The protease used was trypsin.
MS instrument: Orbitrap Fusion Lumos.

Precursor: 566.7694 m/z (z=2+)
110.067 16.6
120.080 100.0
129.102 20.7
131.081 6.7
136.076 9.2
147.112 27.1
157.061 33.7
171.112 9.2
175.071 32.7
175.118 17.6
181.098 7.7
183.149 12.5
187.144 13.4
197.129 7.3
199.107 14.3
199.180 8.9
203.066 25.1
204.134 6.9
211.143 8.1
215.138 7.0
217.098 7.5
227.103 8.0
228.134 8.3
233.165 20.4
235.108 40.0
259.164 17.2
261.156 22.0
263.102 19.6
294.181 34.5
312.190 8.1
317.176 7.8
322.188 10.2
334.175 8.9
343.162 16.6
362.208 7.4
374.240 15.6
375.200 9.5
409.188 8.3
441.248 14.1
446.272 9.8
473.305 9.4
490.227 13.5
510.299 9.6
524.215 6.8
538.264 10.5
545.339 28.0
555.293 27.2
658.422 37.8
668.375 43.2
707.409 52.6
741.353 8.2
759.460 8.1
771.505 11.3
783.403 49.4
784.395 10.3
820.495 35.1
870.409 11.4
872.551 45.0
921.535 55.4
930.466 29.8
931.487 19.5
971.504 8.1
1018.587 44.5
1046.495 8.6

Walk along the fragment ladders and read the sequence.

The precursor, m/z 566.7694 with charge state 2+, has neutral mass 1131.524 Da.

y series (read from the C-terminus; start 19.018, water plus a proton):
y1 147.112: +128.094 = K
y2 294.181: +147.069 = F
y3 441.248: +147.067 = F
y4 555.293: +114.045 = N
y5 668.375: +113.082 = L/I
y6 783.403: +115.028 = D
y7 930.466: +147.063 = F
Delta (MH+ - last y): 202.07 = a gap that could be A + M, or D + S

So far the sequence reads [gap 202.07]FDLNFFK, with masses in place of the unread parts. Any L could be I.

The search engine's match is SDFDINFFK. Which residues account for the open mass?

The gap of 202.07 is SD, calculated 202.059.
The whole peptide comes to 1131.524 Da, against 1131.524 measured.

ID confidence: 0.99
Fragment ions: 120.080: imm. F; 129.102: y1-18; 147.112: y1; 175.071: a2; 203.066: b2; 294.181: y2; 343.162: int DIN; 375.200: int INF; 409.188: int NFF; 441.248: y3; 490.227: int FDIN; 538.264: y4-17; 555.293: y4; 668.375: y5; 783.403: y6; 930.466: y7
Probable co-eluting peptide: LPTISFVLGGK [z=2] - 204.134: y2; 211.143: b2; 261.156: y3; 312.190: b3; 374.240: y4; 473.305: y5; 707.409: y7; 820.495: y8; 921.535: y9; 1018.587: y10